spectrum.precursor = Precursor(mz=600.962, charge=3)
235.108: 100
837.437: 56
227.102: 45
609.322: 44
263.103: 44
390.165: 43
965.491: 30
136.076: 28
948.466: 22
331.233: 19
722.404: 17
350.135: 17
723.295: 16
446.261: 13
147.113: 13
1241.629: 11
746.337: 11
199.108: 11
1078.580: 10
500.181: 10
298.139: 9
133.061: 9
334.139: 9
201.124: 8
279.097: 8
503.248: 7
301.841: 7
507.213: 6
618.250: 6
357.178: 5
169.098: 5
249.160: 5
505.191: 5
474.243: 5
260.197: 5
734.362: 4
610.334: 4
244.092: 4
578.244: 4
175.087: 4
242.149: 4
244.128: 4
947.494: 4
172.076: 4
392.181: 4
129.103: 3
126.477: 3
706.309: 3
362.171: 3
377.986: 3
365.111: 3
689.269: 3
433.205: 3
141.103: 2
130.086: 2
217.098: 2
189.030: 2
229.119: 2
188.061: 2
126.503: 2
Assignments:
129.103 → y1-H2O
130.086 → y1-NH3
136.076 → Imm-Y
141.103 → int(AP-CO)
147.113 → y1
169.098 → int(AP)
199.108 → int(PE-CO)
201.124 → int(DI-CO)
227.102 → int(PE)
229.119 → int(DI)
235.108 → a2
242.149 → int(LQ)
244.092 → int(QD)
260.197 → y2
263.103 → b2
279.097 → int(YD)
298.139 → int(APE)
331.233 → y3
334.139 → b3
350.135 → int(YDA)
357.178 → int(LQD)
390.165 → int(PEY)
392.181 → int(DIY)
446.261 → y4
474.243 → y8-H2O 2+
503.248 → int(PEYL)
609.322 → y5
722.404 → y6
723.295 → b6
734.362 → y12 2+
746.337 → int(PEYLQD)
837.437 → y7
947.494 → y8-H2O
948.466 → y8-NH3
965.491 → y8
1078.580 → y9
1241.629 → y10
Candidates, best first:
#1 DFAPEYLQDIYDAIK 99%
PTMs: none
Elemental formula: C84H121N17O27
Monoisotopic mass: 1799.8618 Da
Cleavages seen: 12 of 14
Source protein: SEC7 domain-containing protein (SMACR_03809, A0A8S9A345)
Position in protein: 839-853
Taxon: Sordaria macrospora
Residues whose order the peaks leave open: D1-F2, P4-E5

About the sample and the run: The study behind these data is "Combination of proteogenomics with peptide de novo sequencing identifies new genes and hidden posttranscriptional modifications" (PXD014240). The material is from Sordaria macrospora. Sample details: strain: R19027 (wild type); genotype: wild type; genome: PRJNA391581; material: mycelium; time: 7 days; medium: BMM liquid medium; method: trypsin digestion, pH 8. Proteolytic enzyme: trypsin.